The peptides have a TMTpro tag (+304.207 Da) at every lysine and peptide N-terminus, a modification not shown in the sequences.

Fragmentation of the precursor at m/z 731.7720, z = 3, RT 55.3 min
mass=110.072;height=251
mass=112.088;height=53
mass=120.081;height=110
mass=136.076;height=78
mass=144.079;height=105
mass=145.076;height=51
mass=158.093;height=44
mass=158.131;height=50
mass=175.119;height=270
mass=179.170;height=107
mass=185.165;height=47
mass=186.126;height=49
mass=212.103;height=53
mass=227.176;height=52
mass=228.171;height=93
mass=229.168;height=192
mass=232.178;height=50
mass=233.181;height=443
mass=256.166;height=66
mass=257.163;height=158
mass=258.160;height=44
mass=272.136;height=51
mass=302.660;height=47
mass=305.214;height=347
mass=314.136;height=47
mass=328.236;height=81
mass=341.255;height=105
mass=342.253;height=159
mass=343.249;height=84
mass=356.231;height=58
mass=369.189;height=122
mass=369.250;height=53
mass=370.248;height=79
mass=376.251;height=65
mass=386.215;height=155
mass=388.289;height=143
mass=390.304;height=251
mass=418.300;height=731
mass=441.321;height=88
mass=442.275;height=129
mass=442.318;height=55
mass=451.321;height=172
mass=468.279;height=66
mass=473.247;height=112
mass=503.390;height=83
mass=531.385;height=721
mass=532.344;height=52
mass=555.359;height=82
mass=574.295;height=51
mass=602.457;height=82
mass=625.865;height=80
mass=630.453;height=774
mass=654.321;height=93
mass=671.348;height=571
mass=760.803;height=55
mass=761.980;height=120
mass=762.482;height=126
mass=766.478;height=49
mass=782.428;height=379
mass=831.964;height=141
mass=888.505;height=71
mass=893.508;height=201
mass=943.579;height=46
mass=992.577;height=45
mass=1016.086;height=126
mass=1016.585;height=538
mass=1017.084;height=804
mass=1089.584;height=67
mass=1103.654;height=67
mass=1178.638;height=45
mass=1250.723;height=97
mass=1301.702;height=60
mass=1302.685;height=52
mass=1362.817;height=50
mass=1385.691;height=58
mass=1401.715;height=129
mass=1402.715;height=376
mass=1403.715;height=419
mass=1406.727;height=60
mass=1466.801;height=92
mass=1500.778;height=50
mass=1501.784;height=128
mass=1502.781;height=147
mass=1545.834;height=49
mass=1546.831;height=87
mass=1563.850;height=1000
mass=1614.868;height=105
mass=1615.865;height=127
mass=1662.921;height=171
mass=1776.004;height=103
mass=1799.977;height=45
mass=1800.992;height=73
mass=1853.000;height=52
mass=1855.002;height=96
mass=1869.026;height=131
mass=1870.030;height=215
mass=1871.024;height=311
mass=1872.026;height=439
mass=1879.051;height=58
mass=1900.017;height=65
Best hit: LIVPSEFKPTSPNR
Confidence: 99%
Mods: only the fixed ones
Theoretical neutral mass: 2192.2814 Da
Precursor error: +5.8 ppm
Organism: Mus musculus
Marked peaks: imm(R-NH3) at 112.09; imm(F) at 120.08; y1-NH3+ at 158.09; y1+ at 175.12; int. PN at 212.10; y2-NH3+ at 272.14; tag ion at 305.21; int. PSE at 314.14; y3-NH3+ at 369.19; y3+ at 386.22; a1+ at 390.30; b1+ at 418.30; y4+ at 473.25; a2+ at 503.39; b2+ at 531.39; y5+ at 574.30; a3+ at 602.46; y8++ at 625.87; b3+ at 630.45; y6-NH3+ at 654.32; y6+ at 671.35; b8++ at 761.98; b8++ isotope at 762.48; y11++ at 782.43; y12++ at 831.96; y13++ at 888.51; int. PSEFK at 893.51; b6+ at 943.58; y7+ at 1103.65; y8+ at 1250.72; y10+ at 1466.80; y11-H2O+ at 1545.83; y11-NH3+ at 1546.83; y11+ at 1563.85; y12+ at 1662.92; y13+ at 1776.00

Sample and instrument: The sample was obtained from Mus musculus. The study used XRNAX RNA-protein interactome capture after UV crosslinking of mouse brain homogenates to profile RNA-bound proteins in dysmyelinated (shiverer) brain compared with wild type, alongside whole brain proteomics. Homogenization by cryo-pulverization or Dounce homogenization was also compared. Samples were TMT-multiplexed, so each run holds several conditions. Recorded for this sample: material: whole brain. The peptides result from digestion with trypsin. Instrument used: Q Exactive HF-X. Fragmentation used: HCD.